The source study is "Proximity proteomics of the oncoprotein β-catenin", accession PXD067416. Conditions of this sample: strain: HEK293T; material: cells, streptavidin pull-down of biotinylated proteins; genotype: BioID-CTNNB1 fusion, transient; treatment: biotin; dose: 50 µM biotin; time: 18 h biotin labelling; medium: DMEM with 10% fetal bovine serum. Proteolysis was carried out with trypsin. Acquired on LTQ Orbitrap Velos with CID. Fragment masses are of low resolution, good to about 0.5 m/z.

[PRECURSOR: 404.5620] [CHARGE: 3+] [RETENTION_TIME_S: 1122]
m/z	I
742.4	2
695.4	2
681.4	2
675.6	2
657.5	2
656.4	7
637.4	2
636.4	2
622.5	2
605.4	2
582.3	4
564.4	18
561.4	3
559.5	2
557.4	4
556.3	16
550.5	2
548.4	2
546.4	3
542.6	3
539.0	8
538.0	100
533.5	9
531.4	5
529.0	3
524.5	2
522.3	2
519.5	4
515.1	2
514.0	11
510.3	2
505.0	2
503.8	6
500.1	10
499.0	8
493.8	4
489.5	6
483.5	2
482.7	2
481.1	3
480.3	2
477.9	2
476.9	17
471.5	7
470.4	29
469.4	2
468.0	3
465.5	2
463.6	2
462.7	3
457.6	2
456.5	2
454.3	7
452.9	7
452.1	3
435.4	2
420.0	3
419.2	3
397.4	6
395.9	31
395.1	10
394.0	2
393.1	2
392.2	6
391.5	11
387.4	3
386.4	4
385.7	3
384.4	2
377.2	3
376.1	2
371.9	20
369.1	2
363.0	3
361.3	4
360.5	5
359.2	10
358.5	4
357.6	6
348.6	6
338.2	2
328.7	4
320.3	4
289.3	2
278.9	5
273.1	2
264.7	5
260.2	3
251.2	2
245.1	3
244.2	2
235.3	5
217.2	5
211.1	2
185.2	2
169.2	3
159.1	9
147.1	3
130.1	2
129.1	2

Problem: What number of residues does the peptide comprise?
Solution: Residues: 11.

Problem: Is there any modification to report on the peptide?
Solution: No, nothing to report.

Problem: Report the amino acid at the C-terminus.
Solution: K, that is, lysine.

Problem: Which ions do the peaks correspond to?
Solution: y2 = 260.2 | y6²⁺ or y10³⁺ = 371.9 | b5 = 470.4 | b5 iso1 = 471.5 | b9²⁺ = 476.9 | b10²⁺ = 533.5

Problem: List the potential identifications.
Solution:
  VDAALHTMLLK	0.85

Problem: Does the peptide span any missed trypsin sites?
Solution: None were missed.

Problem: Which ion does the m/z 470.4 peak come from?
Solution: The ion b5 gives the peak at m/z 470.4; it corresponds to the first 5 residues (VDAAL), charge 1+.